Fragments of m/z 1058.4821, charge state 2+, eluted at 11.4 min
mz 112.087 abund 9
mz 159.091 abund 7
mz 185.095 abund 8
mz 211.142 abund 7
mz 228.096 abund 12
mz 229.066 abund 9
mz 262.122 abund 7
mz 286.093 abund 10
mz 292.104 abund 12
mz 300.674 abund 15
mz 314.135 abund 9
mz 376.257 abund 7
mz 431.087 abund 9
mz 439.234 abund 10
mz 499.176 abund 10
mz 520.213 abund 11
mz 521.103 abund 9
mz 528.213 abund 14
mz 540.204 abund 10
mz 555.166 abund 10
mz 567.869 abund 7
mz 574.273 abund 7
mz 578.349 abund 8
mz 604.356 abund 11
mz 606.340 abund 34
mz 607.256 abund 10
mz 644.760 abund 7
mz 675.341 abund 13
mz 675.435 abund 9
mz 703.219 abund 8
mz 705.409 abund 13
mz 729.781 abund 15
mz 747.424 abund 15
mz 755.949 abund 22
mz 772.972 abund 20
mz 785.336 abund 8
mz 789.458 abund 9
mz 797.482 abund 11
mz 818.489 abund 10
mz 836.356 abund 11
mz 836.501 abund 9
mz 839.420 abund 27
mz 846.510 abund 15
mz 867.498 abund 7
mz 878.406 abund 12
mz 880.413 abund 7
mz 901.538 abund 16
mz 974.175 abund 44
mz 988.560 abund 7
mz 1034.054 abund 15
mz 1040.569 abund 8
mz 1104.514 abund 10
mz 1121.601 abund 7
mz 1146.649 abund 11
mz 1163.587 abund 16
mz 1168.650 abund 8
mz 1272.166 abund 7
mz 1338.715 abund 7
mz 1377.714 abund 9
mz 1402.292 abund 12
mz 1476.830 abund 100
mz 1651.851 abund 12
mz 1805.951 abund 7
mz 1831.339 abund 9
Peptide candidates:
- (tmtpro)-ATEVPVSWESFNNGDC(cam), uncertain
Explained peaks: 606.340 [b3], 901.538 [b6], 705.409 [b4], 1651.851 [b12], 578.349 [a3], 376.257 [b1], 159.091 [imm W], 988.560 [b7]

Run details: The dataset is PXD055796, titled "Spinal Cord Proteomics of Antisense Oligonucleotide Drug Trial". The sample was obtained from Homo sapiens. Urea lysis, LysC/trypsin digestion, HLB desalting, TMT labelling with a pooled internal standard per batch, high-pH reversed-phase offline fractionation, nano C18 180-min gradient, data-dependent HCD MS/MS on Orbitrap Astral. Conditions of this sample: run type: fraction series; material: spinal cord tissue; extract: high-pH reversed-phase peptide fraction; fraction: 60. Protease: trypsin. How were the spectra acquired? On Orbitrap Astral, using HCD.